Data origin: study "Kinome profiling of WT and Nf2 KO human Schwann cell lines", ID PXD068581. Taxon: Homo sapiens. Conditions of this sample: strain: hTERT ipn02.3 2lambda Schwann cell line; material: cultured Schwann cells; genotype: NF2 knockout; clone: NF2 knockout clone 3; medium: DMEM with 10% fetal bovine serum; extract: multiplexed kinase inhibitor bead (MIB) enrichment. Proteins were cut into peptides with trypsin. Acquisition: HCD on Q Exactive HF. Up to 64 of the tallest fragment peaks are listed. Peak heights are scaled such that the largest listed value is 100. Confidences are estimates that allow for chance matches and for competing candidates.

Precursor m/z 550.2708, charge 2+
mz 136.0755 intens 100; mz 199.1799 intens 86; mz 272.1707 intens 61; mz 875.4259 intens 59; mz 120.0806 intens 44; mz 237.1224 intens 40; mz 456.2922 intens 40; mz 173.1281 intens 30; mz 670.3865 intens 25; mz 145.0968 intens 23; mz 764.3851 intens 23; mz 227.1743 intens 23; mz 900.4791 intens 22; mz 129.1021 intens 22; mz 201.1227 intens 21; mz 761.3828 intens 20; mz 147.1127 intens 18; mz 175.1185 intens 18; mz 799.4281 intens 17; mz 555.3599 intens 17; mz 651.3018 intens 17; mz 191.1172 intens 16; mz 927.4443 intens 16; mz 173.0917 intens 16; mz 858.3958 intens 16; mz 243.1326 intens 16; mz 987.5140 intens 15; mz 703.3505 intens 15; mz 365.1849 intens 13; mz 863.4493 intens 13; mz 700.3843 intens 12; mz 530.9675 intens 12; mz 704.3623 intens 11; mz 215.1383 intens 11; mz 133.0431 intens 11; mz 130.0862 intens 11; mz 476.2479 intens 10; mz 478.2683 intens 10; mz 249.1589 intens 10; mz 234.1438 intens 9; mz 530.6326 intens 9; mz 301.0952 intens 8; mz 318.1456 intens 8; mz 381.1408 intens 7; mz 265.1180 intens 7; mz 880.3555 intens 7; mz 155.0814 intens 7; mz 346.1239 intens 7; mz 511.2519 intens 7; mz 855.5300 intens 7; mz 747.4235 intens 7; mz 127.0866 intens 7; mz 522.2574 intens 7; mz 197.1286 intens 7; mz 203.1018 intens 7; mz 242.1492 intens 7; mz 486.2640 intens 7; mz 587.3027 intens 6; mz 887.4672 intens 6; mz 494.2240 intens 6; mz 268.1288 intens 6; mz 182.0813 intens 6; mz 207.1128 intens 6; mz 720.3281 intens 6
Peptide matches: {"ATYLEM[+15.9949]LDK": "99%"}
PTMs: oxidation on M6 | Calculated monoisotopic mass: 1098.5267 Da | Backbone bonds with an ion: 5 of 8 | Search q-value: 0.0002 | Source protein: Protein MON2 homolog (MON2, Q7Z3U7) | Location: 465-473 | Protein's organism: Homo sapiens | Order not fixed by the main ion series: A1-T2, M6-D8
Ions assigned:
  129.1021 y1-H2O+
  130.0862 y1-NH3+
  136.0755 imm. Y
  145.0968 a2+
  147.1127 y1+
  155.0814 b2-H2O+
  173.0917 b2+
  318.1456 b3-H2O+
  522.2574 y4+
  587.3027 y5-CH4SO+
  651.3018 y5+
  700.3843 y6-CH4SO+
  764.3851 y6+
  863.4493 y7-CH4SO+
  927.4443 y7+